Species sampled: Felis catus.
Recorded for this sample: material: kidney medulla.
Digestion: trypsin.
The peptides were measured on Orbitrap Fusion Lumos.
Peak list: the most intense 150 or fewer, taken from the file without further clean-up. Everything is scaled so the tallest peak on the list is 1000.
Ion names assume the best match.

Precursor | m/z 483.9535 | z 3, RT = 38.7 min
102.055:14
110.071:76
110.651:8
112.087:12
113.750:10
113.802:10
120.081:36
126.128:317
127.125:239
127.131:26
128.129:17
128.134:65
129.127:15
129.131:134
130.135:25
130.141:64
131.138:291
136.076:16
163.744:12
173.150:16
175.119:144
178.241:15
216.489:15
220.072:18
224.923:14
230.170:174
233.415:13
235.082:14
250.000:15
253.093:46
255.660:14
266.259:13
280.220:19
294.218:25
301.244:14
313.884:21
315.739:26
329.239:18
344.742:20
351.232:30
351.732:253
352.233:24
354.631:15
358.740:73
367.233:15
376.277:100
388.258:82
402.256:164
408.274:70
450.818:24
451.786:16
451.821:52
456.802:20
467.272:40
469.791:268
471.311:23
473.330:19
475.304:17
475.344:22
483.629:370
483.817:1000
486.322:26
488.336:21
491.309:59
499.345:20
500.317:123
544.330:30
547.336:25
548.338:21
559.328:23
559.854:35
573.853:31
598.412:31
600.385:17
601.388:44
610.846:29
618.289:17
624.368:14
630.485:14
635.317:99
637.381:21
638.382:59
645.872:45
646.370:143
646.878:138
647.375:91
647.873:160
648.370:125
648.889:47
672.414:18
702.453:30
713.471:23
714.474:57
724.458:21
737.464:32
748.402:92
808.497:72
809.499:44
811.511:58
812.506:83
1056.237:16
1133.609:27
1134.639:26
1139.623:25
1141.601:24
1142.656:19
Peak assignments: y1 = 175.119; y5 = 635.317; y6 = 748.402; b1 2+ = 294.218; b2 = 702.453; b2 2+ = 351.732; b3 2+ = 408.274; b4 2+ = 456.802; b5 2+ = 500.317; b6 2+ = 573.853; b7 2+ = 638.382; y5-NH3 = 618.289; b5-H2O 2+ = 491.309; imm E = 102.055; imm R-NH3 = 112.087; imm F = 120.081; whole tag = 230.170; tag reporter = 126.128; tag reporter = 127.125; tag reporter = 127.131; tag reporter = 128.129; tag reporter = 128.134; tag reporter = 129.127; tag reporter = 129.131; tag reporter = 130.135; tag reporter = 130.141; tag reporter = 131.138; b2 2+ 13C = 352.233
Top candidate: (tmt)-K(tmt)DIPSFER
Est. probability: 99%
PTMs: a TMT 6/10/11-plex tag on the N-terminus and a TMT 6/10/11-plex tag on K1
Mass error: -0.4 ppm
Species: Felis catus